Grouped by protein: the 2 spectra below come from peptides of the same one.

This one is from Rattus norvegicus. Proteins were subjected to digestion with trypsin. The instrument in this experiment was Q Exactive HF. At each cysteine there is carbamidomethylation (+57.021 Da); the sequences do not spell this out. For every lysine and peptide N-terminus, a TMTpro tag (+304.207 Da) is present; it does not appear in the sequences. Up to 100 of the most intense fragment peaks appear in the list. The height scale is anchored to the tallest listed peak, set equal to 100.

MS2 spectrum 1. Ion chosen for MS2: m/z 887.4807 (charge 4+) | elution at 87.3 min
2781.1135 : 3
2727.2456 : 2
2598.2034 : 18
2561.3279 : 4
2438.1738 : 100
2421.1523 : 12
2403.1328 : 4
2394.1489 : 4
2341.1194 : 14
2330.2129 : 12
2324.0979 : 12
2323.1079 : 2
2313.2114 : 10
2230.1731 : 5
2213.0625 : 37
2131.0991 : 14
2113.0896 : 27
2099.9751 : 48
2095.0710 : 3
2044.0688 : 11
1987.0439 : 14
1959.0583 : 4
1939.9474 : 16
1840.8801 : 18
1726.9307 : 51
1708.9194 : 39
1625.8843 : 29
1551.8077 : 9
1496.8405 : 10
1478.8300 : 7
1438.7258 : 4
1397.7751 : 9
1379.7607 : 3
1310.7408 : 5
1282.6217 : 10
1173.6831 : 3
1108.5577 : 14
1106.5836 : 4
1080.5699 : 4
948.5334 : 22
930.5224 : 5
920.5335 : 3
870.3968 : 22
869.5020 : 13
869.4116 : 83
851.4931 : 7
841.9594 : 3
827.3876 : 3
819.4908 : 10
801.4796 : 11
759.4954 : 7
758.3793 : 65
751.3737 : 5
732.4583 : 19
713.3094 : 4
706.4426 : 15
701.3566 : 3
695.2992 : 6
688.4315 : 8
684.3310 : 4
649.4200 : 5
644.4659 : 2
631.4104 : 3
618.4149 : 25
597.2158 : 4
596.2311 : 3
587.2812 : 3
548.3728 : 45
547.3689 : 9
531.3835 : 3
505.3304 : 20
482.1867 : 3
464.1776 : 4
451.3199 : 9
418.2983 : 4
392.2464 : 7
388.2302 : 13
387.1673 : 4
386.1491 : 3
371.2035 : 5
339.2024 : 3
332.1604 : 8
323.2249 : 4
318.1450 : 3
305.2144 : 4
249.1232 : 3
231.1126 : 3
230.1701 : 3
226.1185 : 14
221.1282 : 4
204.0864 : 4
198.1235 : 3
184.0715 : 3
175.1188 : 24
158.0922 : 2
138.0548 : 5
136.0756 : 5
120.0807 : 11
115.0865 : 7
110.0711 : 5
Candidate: ILLDQGQTHSVETPYGSVTFTVYGTPK - 99%
Fragment assignments: 1726.93: b13 | 548.37: y2 | 1708.92: b13-H2O | 1625.88: b12 | 2113.09: b17-H2O | 706.44: y4 | 2131.10: b17 | 1987.04: b15 | 869.50: y5 | 120.08: Imm-F | 2044.07: b16 | 1496.84: b11 | 2313.21: b19-H2O | 451.32: y1 | 1397.78: b10 | 688.43: y4-H2O | 759.50: b4 | 1478.83: b11-H2O | 851.49: y5-H2O | 1310.74: b9 | 649.42: y3 | 136.08: Imm-Y | 110.07: Imm-H | 2230.17: b18 | 1106.58: b18-H2O^2+ | 418.30: b1 | 2561.33: b21-H2O | 305.21: tag ion | 1959.06: a15 | 1379.76: b10-H2O | 1173.68: b8 | 631.41: y3-H2O | 318.15: internal PYG | 531.38: b2 | 644.47: b3

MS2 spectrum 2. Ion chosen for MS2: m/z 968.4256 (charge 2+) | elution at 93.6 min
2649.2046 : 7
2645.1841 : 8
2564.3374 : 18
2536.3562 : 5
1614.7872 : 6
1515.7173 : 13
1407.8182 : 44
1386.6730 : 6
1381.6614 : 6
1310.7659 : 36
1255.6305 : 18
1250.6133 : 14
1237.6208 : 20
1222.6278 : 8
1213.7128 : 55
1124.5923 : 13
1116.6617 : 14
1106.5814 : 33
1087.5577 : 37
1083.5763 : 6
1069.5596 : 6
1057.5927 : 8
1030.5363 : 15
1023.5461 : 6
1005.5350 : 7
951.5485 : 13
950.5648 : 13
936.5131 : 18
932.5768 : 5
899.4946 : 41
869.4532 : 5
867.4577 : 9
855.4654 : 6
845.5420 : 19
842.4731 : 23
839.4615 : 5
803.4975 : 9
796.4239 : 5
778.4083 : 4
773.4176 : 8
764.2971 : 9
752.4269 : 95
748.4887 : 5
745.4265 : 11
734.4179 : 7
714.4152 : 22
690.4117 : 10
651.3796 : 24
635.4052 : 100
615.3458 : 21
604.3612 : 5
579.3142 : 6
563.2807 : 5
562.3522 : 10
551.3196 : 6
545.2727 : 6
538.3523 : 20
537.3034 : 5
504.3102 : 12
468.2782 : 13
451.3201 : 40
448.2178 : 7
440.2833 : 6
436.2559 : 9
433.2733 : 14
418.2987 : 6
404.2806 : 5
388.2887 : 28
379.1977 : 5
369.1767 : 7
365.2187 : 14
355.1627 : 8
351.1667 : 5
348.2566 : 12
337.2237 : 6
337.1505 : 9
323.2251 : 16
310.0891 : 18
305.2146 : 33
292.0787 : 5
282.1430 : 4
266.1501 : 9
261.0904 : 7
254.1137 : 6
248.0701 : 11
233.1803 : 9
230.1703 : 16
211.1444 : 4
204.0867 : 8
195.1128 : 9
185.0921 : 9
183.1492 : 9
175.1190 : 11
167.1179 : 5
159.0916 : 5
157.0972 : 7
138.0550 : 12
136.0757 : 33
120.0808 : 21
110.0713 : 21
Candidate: YFVQGMGYMASSCM - 99%
Fragment assignments: 899.49: b5 | 1087.56: b7 | 136.08: Imm-Y | 305.21: tag ion | 842.47: b4 | 714.42: b3 | 120.08: Imm-F | 615.35: b2 | 310.09: y2 | 1030.54: b6 | 1250.61: b8 | 468.28: b1 | 1222.63: a8 | 440.28: a1 | 1381.66: b9 | 292.08: y2-H2O

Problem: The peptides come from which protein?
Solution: Protein NDRG2 (Ndrg2, Q8VBU2).

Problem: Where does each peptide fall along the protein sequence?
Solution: ILLDQGQTHSVETPYGSVTFTVYGTPK (33-59), YFVQGMGYMASSCM (309-322).

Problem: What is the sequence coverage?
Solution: 41 out of 371 residues (11%).